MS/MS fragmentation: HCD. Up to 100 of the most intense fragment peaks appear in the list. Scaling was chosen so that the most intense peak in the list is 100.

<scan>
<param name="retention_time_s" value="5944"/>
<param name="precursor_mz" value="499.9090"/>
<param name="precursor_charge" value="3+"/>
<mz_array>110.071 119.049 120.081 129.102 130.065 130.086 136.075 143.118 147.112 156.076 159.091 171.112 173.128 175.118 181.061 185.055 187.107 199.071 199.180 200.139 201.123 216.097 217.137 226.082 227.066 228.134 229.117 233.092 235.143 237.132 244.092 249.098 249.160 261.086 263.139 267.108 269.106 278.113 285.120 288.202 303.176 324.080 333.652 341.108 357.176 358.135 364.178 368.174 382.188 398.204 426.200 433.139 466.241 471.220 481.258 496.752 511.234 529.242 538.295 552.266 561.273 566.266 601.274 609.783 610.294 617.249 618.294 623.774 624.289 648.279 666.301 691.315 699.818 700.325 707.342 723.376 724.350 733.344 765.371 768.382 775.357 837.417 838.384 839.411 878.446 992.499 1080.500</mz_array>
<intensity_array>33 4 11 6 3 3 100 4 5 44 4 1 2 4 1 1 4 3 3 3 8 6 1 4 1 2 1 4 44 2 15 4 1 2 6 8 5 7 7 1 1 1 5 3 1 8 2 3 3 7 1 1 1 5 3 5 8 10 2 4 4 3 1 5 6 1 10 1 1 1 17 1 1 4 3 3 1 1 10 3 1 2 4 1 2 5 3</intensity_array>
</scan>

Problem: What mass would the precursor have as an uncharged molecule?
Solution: 1496.705 Da, calculated as (m/z − 1.00728) × 3.

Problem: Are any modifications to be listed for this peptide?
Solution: No, none to report.

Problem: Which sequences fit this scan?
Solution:
1) VYNENLVHMIEH	99%

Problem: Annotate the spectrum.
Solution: 156.076 [y1], 285.120 [y2], 398.204 [y3], 529.242 [y4], 666.301 [y5], 333.652 [y5(2+)], 765.371 [y6], 878.446 [y7], 992.499 [y8], 496.752 [y8(2+)], 561.273 [y9(2+)], 618.294 [y10(2+)], 699.818 [y11(2+)], 263.139 [b2], 733.344 [b6], 267.108 [y2-18], 511.234 [y4-18], 552.266 [y9-18(2+)], 609.783 [y10-17(2+)], 691.315 [y11-17(2+)], 235.143 [a2], 200.139 [internal NL-28], 216.097 [internal NE-28], 226.082 [internal NE-18], 228.134 [internal NL], 237.132 [internal VH], 244.092 [internal NE], 269.106 [internal HM], 278.113 [internal YN], 357.176 [internal ENL], 358.135 [internal NEN], 368.174 [internal VHM], 382.188 [internal HMI], 471.220 [internal NENL], 481.258 [internal LVHM], 110.071 [H immonium], 136.075 [Y immonium]

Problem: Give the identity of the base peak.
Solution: The ion Y immonium accounts for m/z 136.075: the immonium ion of tyrosine.

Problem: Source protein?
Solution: Pre-mRNA-splicing factor SPF27 (BCAS2, O75934), residues 137 to 148.